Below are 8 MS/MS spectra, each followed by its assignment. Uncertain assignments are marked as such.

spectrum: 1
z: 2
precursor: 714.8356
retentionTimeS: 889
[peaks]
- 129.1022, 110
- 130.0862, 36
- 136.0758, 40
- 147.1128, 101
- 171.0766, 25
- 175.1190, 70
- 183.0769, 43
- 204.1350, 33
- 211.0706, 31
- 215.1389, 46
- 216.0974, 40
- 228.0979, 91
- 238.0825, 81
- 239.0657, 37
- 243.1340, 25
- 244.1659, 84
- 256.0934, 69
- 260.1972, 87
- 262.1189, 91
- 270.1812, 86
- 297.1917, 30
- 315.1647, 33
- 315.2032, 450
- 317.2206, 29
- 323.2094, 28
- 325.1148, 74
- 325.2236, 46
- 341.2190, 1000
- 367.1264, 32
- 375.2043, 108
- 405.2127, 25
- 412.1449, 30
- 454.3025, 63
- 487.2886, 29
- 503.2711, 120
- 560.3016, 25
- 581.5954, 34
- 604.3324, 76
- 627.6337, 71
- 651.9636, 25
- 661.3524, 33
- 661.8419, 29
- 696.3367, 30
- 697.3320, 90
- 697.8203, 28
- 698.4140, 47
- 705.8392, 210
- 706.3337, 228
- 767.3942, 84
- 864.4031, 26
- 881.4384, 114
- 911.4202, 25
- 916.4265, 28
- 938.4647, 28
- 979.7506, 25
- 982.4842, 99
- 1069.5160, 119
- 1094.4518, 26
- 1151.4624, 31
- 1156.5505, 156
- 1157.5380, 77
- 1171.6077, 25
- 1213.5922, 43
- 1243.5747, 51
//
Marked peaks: nothing assigned
Ranking: no reliable match
Neutral mass: 1427.657 Da

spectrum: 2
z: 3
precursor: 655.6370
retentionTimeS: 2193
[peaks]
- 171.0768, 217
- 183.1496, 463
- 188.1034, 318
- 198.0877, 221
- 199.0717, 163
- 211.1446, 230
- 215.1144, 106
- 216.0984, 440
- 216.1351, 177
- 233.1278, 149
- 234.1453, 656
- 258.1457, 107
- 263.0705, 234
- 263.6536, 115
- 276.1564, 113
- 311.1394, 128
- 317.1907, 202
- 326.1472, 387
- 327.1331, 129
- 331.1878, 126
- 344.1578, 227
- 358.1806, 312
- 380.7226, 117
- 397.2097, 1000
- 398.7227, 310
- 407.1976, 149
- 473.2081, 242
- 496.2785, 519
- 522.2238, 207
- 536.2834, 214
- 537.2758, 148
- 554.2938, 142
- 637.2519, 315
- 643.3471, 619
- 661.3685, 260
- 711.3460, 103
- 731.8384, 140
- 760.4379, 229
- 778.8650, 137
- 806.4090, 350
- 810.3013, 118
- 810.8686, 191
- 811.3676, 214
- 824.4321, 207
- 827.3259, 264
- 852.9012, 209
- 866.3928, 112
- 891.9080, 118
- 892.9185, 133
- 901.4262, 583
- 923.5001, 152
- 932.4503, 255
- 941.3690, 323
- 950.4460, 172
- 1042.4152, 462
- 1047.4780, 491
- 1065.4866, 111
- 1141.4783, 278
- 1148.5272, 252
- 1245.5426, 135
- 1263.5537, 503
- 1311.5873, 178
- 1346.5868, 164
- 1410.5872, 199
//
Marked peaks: y2+ +SK at 234.1453, y3+ +Y at 397.2097, y4+ +V at 496.2785, y5+ +F at 643.3471, y6+ +Y at 806.4090, y9+ +N[Deamidated]GS at 1065.4866, b2+ +NT at 216.0984, b3+ +Q at 344.1578, b5+ +PI at 554.2938, y2-H2O+ at 216.1351, y8-H2O+ at 932.4503, y9-H2O+ at 1047.4780, y10-H2O+ at 1148.5272, y11-NH3+ at 1263.5537, b2-H2O+ at 198.0877, b2-NH3+ at 199.0717, b3-H2O+ at 326.1472, b3-NH3+ at 327.1331, b5-H2O+ at 536.2834, a2+ at 188.1034, PI-CO internal at 183.1496, PI internal at 211.1446, YF internal at 311.1394
Ranking:
* NTQPIMNTN[Deamidated]GSYFVYSK	probable, 90%
Formula: C87H129N21O29S | Calculated mass: 1963.8986 Da | Precursor error: -4.8 ppm | Neutral mass: 1963.889 Da

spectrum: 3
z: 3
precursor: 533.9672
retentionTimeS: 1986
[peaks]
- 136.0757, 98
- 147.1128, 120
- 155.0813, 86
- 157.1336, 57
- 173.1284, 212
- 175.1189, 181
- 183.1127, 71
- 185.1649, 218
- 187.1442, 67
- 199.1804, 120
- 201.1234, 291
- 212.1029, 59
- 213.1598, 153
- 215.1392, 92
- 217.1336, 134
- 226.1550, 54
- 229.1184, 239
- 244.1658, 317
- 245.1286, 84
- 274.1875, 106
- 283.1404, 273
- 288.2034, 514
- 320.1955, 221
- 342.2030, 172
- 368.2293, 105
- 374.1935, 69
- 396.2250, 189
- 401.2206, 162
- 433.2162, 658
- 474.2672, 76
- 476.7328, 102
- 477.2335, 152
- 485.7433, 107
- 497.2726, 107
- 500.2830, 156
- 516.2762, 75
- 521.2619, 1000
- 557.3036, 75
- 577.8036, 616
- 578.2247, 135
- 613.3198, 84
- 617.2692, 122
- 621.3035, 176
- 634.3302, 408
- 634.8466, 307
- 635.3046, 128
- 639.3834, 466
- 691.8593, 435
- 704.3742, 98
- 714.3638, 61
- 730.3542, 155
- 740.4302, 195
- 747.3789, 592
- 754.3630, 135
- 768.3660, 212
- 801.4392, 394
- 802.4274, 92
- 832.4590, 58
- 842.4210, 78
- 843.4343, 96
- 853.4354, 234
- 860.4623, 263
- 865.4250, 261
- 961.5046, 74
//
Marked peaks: y1+ +K at 147.1128, y2+ +P at 244.1658, y6+ at 639.3834, y6++ at 320.1955, y7+ +T at 740.4302, b5+ at 747.3789, b5++ at 374.1935, b6+ +L at 860.4623, b7+ +T at 961.5046, y2-H2O+ at 226.1550, b4-NH3+ at 617.2692, b5-NH3+ at 730.3542, b6-NH3+ at 843.4343, b9-H2O++ at 577.8036, b10-H2O++ at 613.3198, PNA internal at 283.1404, PNAI internal at 396.2250, immonium Y at 136.0757
Ranking:
* QRYE[Carbamidomethyl]ILTPNAIPK	outside chance, 25%
* [Carbamidomethyl]-QRYEILTPNAIPK	outside chance, 10%
The site of the modification is ambiguous.
Neutral mass: 1598.880 Da

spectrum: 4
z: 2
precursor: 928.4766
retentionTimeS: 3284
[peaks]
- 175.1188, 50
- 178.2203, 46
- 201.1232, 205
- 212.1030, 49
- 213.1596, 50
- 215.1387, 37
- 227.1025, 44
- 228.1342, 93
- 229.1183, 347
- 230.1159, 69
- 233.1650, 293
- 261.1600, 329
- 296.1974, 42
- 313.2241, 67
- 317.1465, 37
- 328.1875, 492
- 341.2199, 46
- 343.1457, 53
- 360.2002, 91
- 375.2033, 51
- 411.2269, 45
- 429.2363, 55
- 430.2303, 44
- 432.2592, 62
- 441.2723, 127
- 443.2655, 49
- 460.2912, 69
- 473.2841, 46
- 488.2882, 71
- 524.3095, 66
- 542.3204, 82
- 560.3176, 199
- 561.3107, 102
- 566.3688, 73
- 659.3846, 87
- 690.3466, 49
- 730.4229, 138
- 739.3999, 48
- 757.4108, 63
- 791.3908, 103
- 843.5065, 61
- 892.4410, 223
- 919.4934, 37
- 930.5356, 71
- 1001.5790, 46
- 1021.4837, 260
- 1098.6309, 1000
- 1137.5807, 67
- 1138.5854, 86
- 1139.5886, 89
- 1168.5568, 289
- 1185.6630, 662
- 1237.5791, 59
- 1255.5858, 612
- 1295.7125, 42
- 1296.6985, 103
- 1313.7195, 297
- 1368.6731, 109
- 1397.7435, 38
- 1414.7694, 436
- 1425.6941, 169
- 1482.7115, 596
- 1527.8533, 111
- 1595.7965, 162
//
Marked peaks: y1+ +R at 175.1188, y5+ at 690.3466, y6+ +T at 791.3908, y7+ +T at 892.4410, y8+ +E at 1021.4837, y9+ +F at 1168.5568, y10+ +S at 1255.5858, y11+ +L at 1368.6731, y12+ +G at 1425.6941, y13+ +G at 1482.7115, y14+ +I at 1595.7965, b2+ +LF at 261.1600, b5+ +IGG at 488.2882, y10-H2O+ at 1237.5791, a2+ at 233.1650, a5+ at 460.2912, IGG internal at 228.1342, IGGL internal at 341.2199, FIGG internal at 375.2033
Ranking:
* LFIGGLSFETTEE[Carbamidomethyl]SLR	uncertain, 40%
* LFIGGLSFETTE[Carbamidomethyl]ESLR	outside chance, 5%
The site of the modification is ambiguous.
Neutral mass: 1854.939 Da

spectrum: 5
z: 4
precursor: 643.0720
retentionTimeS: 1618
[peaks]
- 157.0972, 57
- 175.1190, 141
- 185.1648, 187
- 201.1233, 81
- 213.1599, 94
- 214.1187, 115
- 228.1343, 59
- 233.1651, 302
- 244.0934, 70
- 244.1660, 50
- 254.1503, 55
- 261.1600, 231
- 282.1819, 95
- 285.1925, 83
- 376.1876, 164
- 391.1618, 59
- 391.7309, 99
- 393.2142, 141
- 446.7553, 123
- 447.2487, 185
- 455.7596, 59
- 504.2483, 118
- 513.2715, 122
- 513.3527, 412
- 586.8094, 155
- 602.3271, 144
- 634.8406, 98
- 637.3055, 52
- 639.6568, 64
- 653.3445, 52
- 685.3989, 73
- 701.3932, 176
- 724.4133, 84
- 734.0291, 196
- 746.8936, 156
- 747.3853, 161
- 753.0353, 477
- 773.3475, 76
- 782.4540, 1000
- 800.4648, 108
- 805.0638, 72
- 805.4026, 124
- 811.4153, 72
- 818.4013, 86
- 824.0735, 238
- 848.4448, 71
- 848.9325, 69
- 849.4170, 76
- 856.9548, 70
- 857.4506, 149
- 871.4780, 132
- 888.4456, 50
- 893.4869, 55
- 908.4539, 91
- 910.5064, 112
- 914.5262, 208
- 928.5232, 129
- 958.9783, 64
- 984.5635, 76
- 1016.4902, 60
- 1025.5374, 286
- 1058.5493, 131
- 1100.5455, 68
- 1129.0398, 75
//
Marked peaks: y1+ +R at 175.1190, y13++ at 746.8936, y14++ +E at 811.4153, y15++ +H[Carbamidomethyl] at 908.4539, y16++ +T at 958.9783, y16+++ at 639.6568, y17++ +D at 1016.4902, y19++ +PA at 1100.5455, y19+++ at 734.0291, y20++ +G at 1129.0398, y20+++ at 753.0353, y22+++ +GV at 805.0638, y23+++ +G at 824.0735, b2+ +VG at 157.0972, b3+ +G at 214.1187, VGP internal at 254.1503, y22+++ isotope at 805.4026
Ranking:
* VGGVGPADTH[Carbamidomethyl]EPLRPEAEPGELER	outside chance, 35%
Neutral mass: 2568.259 Da

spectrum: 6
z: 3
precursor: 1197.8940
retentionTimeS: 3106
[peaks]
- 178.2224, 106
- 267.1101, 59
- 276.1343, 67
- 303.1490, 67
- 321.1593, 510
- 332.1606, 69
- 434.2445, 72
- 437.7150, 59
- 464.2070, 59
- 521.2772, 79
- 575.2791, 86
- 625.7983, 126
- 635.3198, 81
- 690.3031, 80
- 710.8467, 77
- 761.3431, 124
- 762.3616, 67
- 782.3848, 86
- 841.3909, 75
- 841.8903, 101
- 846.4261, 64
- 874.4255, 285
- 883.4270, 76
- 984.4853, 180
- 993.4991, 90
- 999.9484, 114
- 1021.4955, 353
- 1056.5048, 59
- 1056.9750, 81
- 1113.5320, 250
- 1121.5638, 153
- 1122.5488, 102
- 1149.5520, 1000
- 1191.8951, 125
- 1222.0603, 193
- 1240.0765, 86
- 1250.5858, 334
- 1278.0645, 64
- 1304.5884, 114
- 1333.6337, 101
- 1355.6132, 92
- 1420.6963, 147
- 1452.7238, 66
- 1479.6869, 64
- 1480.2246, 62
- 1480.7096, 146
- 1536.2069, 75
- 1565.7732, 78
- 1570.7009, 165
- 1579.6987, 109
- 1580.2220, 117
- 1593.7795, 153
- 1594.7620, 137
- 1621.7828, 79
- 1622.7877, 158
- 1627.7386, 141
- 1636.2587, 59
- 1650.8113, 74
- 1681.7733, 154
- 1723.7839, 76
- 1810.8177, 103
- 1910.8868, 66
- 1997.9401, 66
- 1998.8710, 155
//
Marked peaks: y13+ at 1594.7620, y14+ +S at 1681.7733, y14++ at 841.3909, y15+ +E at 1810.8177, y17+ +GM at 1998.8710, y17++ at 999.9484, y21++ at 1222.0603, b3+ +FRC[Carbamidomethyl] at 464.2070, b5+ +PE at 690.3031, b6+ +A at 761.3431, b7+ +L at 874.4255, b7++ at 437.7150, b8+ +F at 1021.4955, b9+ +Q at 1149.5520, b9++ at 575.2791, b11+ +PS at 1333.6337, b12+ +F at 1480.7096, b13+ +L at 1593.7795, b14+ +G at 1650.8113, b16+ +ME at 1910.8868, b17+ +S at 1997.9401, y28-NH3++ at 1636.2587, a7+ at 846.4261, a8+ at 993.4991, a9+ at 1121.5638, precursor-H2O+++ at 1191.8951, FQ internal at 276.1343, PSF internal at 332.1606, y14++ isotope at 841.8903
Ranking:
* FRC[Carbamidomethyl]PEALFQPSFLGMESC[Carbamidomethyl]GIH[Carbamidomethyl]ETTFNSIMK	outside chance, 15%
* FRC[Carbamidomethyl]PEALFQPSFLGMESC[Carbamidomethyl]GIHETTFNSIM[Carbamidomethyl]K	outside chance, 10%
* FRC[Carbamidomethyl]PEALFQPSFLGMESC[Carbamidomethyl]GIHE[Carbamidomethyl]TTFNSIMK	outside chance, 10%
The site of the modification is ambiguous.
Neutral mass: 3590.660 Da

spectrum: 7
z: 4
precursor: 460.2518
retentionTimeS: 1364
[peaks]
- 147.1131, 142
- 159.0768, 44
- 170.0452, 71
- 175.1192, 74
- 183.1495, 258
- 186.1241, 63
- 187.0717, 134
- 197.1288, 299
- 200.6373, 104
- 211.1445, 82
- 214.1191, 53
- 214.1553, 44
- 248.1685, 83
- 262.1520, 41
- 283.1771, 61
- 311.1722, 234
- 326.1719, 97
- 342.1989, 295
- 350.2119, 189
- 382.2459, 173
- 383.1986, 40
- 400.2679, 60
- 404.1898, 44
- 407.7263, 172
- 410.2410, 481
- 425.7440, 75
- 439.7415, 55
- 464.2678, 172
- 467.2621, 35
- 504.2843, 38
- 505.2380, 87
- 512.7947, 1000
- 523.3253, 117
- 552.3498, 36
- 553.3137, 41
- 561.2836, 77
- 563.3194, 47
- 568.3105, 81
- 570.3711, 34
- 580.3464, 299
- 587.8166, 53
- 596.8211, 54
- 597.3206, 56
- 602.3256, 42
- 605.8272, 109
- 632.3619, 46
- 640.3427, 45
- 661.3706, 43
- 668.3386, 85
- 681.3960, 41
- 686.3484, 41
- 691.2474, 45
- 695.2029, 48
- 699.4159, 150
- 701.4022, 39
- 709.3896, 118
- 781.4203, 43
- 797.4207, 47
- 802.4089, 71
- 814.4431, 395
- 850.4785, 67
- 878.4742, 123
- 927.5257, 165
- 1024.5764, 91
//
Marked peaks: y1+ +K at 147.1131, y5+ at 570.3711, y6+ +E at 699.4159, y6++ at 350.2119, y7+ +D at 814.4431, y7++ at 407.7263, y8+ +I at 927.5257, y8++ at 464.2678, y9+ +P at 1024.5764, y9++ at 512.7947, y9+++ at 342.1989, y11++ +GE at 605.8272, y7-NH3+ at 797.4207, y9-NH3++ at 504.2843, y10-H2O++ at 568.3105, y11-H2O++ at 596.8211, b6-NH3+ at 668.3386, GE-CO internal at 159.0768, PI-CO internal at 183.1495, NV-CO internal at 186.1241, GE internal at 187.0717, PI internal at 211.1445, NV internal at 214.1191, PID internal at 326.1719, y11-H2O++ isotope at 597.3206
Ranking:
* [Carbamidomethyl]-IMNVIGEPIDERGPIK	uncertain, 60%
* IMNVIGE[Carbamidomethyl]PIDERGPIK	outside chance, 10%
The site of the modification is ambiguous.
Neutral mass: 1836.978 Da

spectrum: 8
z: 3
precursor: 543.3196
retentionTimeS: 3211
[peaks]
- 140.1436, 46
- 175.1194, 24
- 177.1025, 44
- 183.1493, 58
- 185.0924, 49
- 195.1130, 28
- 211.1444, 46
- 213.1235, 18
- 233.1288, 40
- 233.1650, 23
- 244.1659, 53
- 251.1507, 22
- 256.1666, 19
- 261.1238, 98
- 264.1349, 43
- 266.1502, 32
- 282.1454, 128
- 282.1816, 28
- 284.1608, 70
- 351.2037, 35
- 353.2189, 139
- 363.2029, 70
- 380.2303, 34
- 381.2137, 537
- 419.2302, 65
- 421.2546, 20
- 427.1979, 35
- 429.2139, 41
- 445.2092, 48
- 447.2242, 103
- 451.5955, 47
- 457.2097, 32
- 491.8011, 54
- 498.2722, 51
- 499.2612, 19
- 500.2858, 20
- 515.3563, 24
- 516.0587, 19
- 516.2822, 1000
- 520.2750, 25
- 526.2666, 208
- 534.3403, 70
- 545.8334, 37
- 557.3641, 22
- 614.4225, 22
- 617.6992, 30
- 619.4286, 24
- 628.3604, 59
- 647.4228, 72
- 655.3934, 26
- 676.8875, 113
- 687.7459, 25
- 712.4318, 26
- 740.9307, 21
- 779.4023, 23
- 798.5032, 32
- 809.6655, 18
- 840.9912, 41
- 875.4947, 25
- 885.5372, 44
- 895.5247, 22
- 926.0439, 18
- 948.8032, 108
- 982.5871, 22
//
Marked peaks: y5+ at 515.3563, y6+ +V at 614.4225, y14++ at 712.4318, b3+ +[Carbamidomethyl]-FTI at 419.2302, b4+ +T at 520.2750, y11-H2O++ at 545.8334, a1+ at 177.1025
Ranking:
* [Carbamidomethyl]-FTITPPTAQVVGVLK	uncertain, 40%
Neutral mass: 1626.937 Da

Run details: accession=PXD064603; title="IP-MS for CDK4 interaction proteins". The sample derives from Homo sapiens. Flag immunoprecipitation-mass spectrometry was used to find proteins that interact with CDK4, seeking deubiquitinases that control CDK4 stability. HEK-293T cells were transfected with Flag-tagged CDK4 or an empty Flag vector and the anti-Flag pull-downs were compared. Recorded for this sample: strain: HEK-293T; material: cells; genotype: Flag-CDK4 overexpression; treatment: anti-Flag immunoprecipitation; time: 48 h after transfection; extract: Flag M2-agarose pull-down, SDS-PAGE. Digest: trypsin. Run on Orbitrap Fusion Lumos, fragmented with HCD.